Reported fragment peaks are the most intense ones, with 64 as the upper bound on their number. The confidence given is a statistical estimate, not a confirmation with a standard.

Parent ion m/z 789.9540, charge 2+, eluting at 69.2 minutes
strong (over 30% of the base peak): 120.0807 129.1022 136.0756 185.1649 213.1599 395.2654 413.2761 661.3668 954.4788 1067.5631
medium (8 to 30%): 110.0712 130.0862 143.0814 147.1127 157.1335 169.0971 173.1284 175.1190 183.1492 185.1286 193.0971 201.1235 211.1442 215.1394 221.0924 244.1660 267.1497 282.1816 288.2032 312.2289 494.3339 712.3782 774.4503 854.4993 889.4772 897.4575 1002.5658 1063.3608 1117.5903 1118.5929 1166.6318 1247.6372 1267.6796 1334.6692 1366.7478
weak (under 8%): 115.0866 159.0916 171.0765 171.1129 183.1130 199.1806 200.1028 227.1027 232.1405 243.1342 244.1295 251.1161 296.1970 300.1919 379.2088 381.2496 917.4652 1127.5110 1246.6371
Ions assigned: 175.1190 y1, 232.1405 y2, 379.2088 y3, 712.3782 y6, 897.4575 y8, 954.4788 y9, 1067.5631 y10, 1166.6318 y11, 1267.6796 y12, 1366.7478 y13, 213.1599 b2, 312.2289 b3, 413.2761 b4, 395.2654 b4-H2O, 494.3339 b5-H2O, 185.1649 a2, 171.1129 int IG, 173.1284 int VT-CO, 183.1130 int VT-H2O, 193.0971 int GY-CO, 201.1235 int VT, 221.0924 int GY, 282.1816 int VVT-H2O, 300.1919 int VVT, 120.0807 imm F, 136.0756 imm Y
Hits:
- IVVTVIGGQGYIFGR (prob. 0.99)
Molecular formula: C74H119N19O19 | Calculated mass: 1577.8930 Da | Cleavages seen: 10 of 14 | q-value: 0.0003

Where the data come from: Peptides were produced with trypsin as the protease. MS instrument: Orbitrap Exploris 480 | fragmentation: HCD.